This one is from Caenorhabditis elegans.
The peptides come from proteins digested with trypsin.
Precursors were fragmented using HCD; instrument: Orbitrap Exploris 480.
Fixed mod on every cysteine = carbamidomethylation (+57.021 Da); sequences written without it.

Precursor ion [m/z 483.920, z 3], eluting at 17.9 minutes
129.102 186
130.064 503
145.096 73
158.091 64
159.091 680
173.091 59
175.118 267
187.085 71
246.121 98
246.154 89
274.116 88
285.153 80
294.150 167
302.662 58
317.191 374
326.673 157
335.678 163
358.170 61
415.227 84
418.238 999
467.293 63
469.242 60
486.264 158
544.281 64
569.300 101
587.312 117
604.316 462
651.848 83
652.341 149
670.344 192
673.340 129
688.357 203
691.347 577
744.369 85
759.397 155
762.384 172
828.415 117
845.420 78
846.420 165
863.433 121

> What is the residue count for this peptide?
Peptide length = 14 residues.

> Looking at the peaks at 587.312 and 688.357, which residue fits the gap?
Observed 101.045, residue mass 101.048, matched to threonine (T).

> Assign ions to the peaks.
ion	m/z
internal AT-CO	145.096
y1-NH3	158.091
Imm-W	159.091
internal AT	173.091
y1	175.118
internal SW-CO	246.121
y2	246.154
internal SW	274.116
b6-H2O^2+	285.153
y5-NH3^2+	294.150
y5^2+	302.662
y3	317.191
b7-H2O^2+	335.678
internal SAQA	358.170
b4	415.227
y4	418.238
b5-NH3	469.242
b5	486.264
b6-H2O	569.300
b6	587.312
y5	604.316
b7-H2O	670.344
y6-H2O	673.340
b7	688.357
y6	691.347
y7-H2O	744.369
b8	759.397
y7	762.384
b9-H2O	828.415
y8-H2O	845.420
b9	846.420
y8	863.433

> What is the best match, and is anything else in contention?
KSAQATTASWTAAR
Est. probability: 99%

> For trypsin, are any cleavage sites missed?
1 in total, after K1.

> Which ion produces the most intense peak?
Identity of m/z 418.238: y4 - the last 4 residues (TAAR), charge 1+.